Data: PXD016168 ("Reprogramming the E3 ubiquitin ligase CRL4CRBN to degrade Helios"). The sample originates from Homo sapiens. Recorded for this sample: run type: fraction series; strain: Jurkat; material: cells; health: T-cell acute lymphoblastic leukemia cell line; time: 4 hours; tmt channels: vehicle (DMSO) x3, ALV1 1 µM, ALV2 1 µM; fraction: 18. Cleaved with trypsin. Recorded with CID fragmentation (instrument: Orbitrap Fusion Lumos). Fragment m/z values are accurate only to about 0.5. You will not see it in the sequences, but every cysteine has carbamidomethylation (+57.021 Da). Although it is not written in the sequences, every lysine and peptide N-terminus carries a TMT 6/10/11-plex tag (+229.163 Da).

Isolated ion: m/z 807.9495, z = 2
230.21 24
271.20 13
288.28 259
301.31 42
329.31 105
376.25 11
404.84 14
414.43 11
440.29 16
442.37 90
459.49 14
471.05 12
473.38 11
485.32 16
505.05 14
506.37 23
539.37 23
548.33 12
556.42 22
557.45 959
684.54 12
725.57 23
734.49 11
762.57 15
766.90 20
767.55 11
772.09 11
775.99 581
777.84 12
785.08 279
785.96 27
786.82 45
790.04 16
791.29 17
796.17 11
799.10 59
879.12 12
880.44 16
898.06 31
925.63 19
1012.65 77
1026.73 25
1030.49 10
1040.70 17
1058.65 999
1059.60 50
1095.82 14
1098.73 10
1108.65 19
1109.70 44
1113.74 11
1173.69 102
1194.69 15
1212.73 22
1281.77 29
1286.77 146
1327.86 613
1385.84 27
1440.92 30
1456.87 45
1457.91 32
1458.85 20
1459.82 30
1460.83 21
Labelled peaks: 288.28 is y2, 1058.65 is y10, 1173.69 is y11, 1286.77 is y12, 329.31 is b1, 442.37 is b2, 557.45 is b3, 725.57 is b5, 1026.73 is b8, 1113.74 is b9, 1212.73 is b10, 1327.86 is b11, 1440.92 is b12, 539.37 is b3-H2O, 301.31 is a1, 799.10 is p-H2O^2, 1059.60 is y10 iso1
Best hit: VIDPATAT(fo)SVDLR
Match probability: 0.40
Could also be: VIDPAT(fo)ATSVDLR (confidence 0.35); VIDPATATS(fo)VDLR (confidence 0.10)